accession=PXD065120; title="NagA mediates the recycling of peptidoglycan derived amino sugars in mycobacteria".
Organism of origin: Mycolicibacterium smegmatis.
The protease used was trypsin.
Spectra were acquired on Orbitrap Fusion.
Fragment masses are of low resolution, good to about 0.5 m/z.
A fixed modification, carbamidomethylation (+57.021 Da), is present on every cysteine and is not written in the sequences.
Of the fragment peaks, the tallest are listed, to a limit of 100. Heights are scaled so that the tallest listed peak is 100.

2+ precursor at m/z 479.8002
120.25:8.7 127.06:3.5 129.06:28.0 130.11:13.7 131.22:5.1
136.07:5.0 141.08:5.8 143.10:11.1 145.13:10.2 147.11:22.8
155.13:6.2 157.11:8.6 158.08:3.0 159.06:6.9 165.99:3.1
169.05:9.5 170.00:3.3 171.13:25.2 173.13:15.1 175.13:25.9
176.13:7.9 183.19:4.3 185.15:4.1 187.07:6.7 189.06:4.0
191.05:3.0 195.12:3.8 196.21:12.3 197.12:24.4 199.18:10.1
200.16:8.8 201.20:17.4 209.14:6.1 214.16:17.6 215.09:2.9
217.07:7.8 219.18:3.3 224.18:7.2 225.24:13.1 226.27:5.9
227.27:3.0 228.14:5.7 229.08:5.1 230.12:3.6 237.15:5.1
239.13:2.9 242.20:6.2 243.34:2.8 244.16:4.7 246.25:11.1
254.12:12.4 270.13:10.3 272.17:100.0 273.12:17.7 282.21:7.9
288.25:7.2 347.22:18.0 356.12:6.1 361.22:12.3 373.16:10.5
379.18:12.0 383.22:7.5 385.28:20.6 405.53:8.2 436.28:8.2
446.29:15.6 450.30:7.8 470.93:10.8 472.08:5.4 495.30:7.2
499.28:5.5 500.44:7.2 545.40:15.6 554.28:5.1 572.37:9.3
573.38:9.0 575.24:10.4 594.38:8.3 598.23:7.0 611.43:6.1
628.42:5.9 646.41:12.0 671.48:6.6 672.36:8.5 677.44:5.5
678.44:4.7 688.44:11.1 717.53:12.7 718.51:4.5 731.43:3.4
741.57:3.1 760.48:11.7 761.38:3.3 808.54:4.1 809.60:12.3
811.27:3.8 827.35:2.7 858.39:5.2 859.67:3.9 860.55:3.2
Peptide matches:
  QLATVVTVK, near certain, 99%
Modifications: none; Calculated monoisotopic mass: 957.5859 Da; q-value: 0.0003; Measured neutral mass: 957.586 Da; Order taken from the database: Q1-L2
Peaks accounted for: y1-H2O (129.06), y1 (147.11), y3 (347.22), a2 (214.16), y5 (545.40), y4 (446.29), y7 (717.53), y6 (646.41), y2 (246.25), prec-H2O^2 (470.93), b6-H2O (594.38), b5-H2O (495.30), b2-H2O (224.18), b2 (242.20), y6-H2O (628.42), y2-H2O (228.14), y7 13C (718.51)